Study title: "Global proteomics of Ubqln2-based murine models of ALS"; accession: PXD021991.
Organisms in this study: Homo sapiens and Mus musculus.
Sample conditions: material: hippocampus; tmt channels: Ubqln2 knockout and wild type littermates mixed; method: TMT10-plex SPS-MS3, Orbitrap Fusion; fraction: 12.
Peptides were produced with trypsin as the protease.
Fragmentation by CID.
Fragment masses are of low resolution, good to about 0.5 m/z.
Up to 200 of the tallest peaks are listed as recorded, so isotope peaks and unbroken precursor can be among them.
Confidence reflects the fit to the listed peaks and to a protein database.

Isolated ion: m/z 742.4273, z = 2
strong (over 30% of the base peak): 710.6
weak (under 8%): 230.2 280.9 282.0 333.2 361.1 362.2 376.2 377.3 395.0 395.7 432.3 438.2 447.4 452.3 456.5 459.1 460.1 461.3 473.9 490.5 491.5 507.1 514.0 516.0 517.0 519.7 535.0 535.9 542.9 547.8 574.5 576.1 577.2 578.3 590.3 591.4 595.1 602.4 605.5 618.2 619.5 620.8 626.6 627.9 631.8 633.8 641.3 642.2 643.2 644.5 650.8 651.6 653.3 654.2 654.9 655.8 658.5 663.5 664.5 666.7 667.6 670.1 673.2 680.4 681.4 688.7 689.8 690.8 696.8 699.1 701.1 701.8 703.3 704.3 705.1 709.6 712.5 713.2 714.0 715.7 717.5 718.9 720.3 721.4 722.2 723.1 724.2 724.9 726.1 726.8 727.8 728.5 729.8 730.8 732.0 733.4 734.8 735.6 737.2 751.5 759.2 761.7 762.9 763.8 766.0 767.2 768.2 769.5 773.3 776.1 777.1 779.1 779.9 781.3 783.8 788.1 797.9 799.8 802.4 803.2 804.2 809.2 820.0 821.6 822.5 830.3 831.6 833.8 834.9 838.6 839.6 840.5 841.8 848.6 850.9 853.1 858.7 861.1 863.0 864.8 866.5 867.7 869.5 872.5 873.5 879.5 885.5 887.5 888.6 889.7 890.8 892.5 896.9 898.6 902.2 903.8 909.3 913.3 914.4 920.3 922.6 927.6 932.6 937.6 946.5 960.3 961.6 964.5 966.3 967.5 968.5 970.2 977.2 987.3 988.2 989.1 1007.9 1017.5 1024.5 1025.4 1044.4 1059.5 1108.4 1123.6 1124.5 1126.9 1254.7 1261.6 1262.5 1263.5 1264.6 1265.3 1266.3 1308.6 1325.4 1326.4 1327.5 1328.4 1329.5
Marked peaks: 717.5 b5, 733.4 parent-H2O^2
Proposed sequence: [TMT6plex]-MVGTVIM[Oxidation]MK[TMT6plex], probability 80%; or [TMT6plex]-MVGTVIMM[Oxidation]K[TMT6plex], probability 10%
Too few site-determining ions to place the modification firmly.